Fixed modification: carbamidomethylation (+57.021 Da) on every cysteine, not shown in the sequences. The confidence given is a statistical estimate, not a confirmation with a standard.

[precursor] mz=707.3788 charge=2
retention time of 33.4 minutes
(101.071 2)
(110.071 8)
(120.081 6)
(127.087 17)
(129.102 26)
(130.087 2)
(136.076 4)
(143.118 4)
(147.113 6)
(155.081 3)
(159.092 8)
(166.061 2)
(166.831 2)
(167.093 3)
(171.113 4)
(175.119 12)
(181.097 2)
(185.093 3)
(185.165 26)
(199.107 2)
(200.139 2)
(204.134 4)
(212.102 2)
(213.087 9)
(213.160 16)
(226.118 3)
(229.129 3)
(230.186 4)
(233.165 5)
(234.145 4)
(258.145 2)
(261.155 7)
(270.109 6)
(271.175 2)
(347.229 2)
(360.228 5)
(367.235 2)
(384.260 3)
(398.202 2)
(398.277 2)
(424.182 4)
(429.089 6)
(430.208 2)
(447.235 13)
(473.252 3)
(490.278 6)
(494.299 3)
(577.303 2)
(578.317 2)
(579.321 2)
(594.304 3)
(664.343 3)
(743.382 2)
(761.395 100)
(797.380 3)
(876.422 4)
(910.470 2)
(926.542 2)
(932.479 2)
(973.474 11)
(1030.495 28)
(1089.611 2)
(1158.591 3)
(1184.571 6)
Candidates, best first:
* [Carbamyl]-LVKGPDPSSPAFR (confident, 98%)
Calculated monoisotopic mass: 1412.7412 Da; Precursor error: +1.3 ppm; Explained intensity: 57%; Cleavages seen: 8 of 12; Precursor neutral mass: 1412.743 Da
Peak identities: 761.395 y7; 1030.495 y10; 129.102 a1; 127.087 internal GP-CO; 175.119 y1; 973.474 y9; 213.087 internal PD; 270.109 internal GPD; 490.278 y4; 120.081 immonium F; 876.422 y8; 1158.591 y11; 384.260 b3; 664.343 y6; 185.093 internal PS; 473.252 y4-NH3; 155.081 internal GP; 743.382 y7-H2O; 367.235 b3-NH3; 398.202 internal KGPD

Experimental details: Origin (species): Homo sapiens. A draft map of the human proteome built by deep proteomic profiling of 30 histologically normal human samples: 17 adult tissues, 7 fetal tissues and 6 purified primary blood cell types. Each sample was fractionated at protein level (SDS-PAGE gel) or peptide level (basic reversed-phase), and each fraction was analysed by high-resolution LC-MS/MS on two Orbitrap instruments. Conditions of this sample: clinical group: histologically normal; time: adult; material: platelets; extract: SDS-PAGE gel protein fractionation; method: gel fractionation, LTQ Orbitrap Velos; fraction: 13. Protease used: trypsin. Fragmented by HCD.